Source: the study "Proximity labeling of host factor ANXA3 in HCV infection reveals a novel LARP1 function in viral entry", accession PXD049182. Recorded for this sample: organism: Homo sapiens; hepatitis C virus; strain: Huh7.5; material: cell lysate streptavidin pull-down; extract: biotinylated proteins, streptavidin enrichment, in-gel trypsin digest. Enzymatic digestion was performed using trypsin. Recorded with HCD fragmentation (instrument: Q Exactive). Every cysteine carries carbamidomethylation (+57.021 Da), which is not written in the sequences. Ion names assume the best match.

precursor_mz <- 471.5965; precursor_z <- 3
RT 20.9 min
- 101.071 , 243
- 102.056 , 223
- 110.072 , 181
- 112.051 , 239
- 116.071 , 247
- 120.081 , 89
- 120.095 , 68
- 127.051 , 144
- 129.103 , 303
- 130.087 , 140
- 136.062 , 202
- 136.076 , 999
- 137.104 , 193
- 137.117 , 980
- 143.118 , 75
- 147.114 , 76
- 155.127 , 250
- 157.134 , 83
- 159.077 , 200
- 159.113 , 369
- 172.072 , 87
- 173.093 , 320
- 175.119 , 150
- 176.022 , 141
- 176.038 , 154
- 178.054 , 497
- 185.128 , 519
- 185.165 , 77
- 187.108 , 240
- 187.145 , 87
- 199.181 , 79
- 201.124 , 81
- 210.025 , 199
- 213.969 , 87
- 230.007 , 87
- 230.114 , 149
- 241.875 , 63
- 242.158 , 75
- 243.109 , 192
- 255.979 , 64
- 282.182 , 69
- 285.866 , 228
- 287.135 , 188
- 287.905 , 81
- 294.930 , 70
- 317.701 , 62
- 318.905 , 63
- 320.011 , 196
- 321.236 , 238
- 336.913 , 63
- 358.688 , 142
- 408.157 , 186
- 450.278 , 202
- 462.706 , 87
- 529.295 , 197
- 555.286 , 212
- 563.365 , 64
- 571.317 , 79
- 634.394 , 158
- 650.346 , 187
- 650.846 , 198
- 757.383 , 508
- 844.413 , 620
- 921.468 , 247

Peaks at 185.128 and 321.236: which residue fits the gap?
The match is lysine (K) with a heavy SILAC label: gap 136.108, residue mass 136.109.

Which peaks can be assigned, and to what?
[(185.128, "y1+"), (321.236, "y2+"), (450.278, "y3+"), (563.365, "y4+"), (282.182, "y4++"), (634.394, "y5+"), (317.701, "y5++"), (921.468, "y8+"), (529.295, "y9++"), (650.346, "y12++"), (143.118, "a2+"), (102.056, "immonium E"), (650.846, "y12++ isotope")]

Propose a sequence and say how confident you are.
IGNAK[Label:13C(6)15N(2)]GDDALEK[Label:13C(6)15N(2)]R[Label:13C(6)15N(4)] [0.99]

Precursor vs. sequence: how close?
Theoretical m/z = 471.5949, thus error = +3.3 ppm.

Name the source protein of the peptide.
Phosphoserine aminotransferase (PSAT1, Q9Y617, Homo sapiens), residues 307 to 319.

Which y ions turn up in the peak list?
y1, y2, y3, y4, y5, y8, y9 and y12.